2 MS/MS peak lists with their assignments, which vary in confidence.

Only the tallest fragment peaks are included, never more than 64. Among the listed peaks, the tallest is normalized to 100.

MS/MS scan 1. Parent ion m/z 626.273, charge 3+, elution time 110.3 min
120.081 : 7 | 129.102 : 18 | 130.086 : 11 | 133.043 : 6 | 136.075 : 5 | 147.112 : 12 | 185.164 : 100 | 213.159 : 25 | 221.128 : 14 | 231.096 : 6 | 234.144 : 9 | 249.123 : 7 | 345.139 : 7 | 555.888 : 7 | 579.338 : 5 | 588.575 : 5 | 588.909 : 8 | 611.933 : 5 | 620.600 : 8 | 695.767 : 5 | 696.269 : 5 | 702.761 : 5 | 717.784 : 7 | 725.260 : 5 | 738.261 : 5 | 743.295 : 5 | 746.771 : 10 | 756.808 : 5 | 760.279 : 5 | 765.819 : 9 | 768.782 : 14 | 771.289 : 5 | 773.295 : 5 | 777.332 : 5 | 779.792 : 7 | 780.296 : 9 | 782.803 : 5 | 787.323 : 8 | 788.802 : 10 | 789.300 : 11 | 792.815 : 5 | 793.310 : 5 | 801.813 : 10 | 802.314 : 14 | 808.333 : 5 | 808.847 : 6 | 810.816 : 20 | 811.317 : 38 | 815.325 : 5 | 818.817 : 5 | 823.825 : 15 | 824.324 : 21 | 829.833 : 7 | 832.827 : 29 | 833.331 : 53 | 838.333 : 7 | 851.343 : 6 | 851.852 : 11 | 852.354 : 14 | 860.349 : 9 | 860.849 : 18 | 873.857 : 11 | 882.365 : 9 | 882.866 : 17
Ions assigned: nothing assigned
Peptide: none found

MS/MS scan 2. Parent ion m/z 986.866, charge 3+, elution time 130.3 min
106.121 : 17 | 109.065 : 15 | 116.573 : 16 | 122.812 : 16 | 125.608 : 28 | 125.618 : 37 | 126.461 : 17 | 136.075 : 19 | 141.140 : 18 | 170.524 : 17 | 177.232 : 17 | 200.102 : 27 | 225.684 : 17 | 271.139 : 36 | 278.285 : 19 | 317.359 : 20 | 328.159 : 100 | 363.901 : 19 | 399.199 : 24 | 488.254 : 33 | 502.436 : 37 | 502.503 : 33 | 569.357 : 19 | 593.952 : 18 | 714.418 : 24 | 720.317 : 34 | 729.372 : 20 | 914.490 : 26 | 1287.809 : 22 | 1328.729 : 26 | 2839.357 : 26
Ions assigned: y5 (488.254), y9 (914.490), y13 (1328.729), b2 (200.102), b3 (271.139), b4 (328.159), b5 (399.199), immonium Y (136.075)
Peptide: [Carbamyl]-VGAGAPVYLAAVLEYLTAEILELAGNAAR
Match probability: 40%
Could also be: none found

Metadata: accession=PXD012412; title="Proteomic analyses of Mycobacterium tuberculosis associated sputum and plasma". The study's record names Mycobacterium tuberculosis and Homo sapiens. The enzyme used for digestion was trypsin. Precursors were fragmented using HCD; instrument: Q Exactive.